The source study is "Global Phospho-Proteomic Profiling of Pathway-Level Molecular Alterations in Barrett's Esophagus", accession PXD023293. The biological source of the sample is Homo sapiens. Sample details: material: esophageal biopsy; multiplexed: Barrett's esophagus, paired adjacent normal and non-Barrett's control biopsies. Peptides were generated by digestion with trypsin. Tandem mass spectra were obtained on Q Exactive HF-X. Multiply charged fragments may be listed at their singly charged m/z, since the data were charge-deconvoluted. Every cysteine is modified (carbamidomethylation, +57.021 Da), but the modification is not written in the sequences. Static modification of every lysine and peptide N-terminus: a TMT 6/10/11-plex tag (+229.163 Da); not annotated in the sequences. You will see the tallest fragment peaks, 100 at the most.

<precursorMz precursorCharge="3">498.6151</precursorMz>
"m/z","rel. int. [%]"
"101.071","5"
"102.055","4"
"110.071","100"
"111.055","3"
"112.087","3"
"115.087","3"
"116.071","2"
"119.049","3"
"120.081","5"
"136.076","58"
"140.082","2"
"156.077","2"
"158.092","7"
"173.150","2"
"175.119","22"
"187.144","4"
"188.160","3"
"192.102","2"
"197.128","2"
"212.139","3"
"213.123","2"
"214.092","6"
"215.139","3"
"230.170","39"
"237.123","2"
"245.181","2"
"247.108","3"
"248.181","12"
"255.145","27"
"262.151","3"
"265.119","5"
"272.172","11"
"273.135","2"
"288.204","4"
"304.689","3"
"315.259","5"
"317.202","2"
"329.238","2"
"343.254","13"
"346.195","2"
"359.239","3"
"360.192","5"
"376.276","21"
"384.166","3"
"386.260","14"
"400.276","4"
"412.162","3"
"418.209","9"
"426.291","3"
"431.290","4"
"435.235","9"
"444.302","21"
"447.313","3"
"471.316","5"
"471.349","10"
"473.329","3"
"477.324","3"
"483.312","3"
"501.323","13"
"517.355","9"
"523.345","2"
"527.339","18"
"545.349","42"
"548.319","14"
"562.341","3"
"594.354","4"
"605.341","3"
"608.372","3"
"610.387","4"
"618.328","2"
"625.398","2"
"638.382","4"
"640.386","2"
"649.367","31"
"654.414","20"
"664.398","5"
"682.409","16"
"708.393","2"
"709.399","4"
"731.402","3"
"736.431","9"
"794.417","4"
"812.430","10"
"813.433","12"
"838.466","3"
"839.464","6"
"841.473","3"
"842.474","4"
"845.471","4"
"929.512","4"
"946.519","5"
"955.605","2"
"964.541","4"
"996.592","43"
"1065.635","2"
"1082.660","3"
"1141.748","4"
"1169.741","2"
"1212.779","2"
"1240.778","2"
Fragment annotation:
  175.119 y1 +R
  272.172 y2 +P
  435.235 y3 +Y
  548.319 y4 +I
  649.367 y5 +T
  812.430 y6 +Y
  343.254 b1 +I
  444.302 b2 +T
  545.349 b3 +T
  682.409 b4 +H
  845.471 b5 +Y
  946.519 b6 +T
  158.092 y1-NH3
  255.145 y2-NH3
  418.209 y3-NH3
  794.417 y6-H2O
  426.291 b2-H2O
  527.339 b3-H2O
  664.398 b4-H2O
  315.259 a1
  517.355 a3
  654.414 a4
  187.144 TI-CO internal
  197.128 TI-H2O internal
  215.139 TI internal
  237.123 YT-CO internal
  247.108 YT-H2O internal
  265.119 YT internal
  110.071 immonium H
  112.087 immonium R-NH3
  136.076 immonium Y
  230.170 intact tag
Likeliest peptide: ITTHYTIYPR
Est. probability: 0.99
Lower-ranked matches: none
PTMs: only the fixed ones | Formula: C67[13C]4H109N16[15N]O18 | Monoisotopic mass: 1492.8241 Da | Intensity explained: 62% | Backbone bonds with an ion: 9 of 9 | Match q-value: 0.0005 | Protein match: Electron transfer flavoprotein-ubiquinone oxidoreductase, mitochondrial (ETFDH, Q16134) | Protein's organism: Homo sapiens